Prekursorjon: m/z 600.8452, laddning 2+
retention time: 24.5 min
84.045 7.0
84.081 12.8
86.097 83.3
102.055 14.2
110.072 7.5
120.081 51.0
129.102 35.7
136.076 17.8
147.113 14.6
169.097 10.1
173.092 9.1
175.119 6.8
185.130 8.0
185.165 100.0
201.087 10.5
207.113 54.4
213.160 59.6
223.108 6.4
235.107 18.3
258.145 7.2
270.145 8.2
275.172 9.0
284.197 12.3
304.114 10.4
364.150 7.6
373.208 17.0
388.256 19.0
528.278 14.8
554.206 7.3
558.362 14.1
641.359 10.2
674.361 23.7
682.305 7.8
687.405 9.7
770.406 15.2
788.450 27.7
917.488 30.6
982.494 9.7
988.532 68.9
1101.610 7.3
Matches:
1) VLAETEGILQK	0.99
Elemental formula: C53H93N13O18 | Calculated mass: 1199.6762 Da | Mass error: -0.3 ppm | Backbone bonds with an ion: 9 of 10 | Neutral mass: 1199.676 Da | Order taken from the database: G7-I8
Annotation:
* 185.165 = a2
* 86.097 = imm L/I
* 988.532 = y9
* 213.160 = b2
* 129.102 = y1-H2O
* 917.488 = y8
* 788.450 = y7
* 388.256 = y3
* 147.113 = y1
* 102.055 = imm E
* 558.362 = y5
* 84.081 = imm K-NH3
* 284.197 = b3
* 201.087 = int. AE
* 687.405 = y6
* 173.092 = int. AE-CO
* 275.172 = y2
* 185.130 = int. LA
* 1101.610 = y10
* 258.145 = y2-NH3
* 84.045 = imm E-H2O

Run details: The specimen is from Homo sapiens. Recorded for this sample: run type: fraction series; strain: Hep3B; material: cells; health: hepatocellular carcinoma; method: Q Exactive, data-dependent LC-MS/MS; fraction: fraction 3. These are HCD spectra.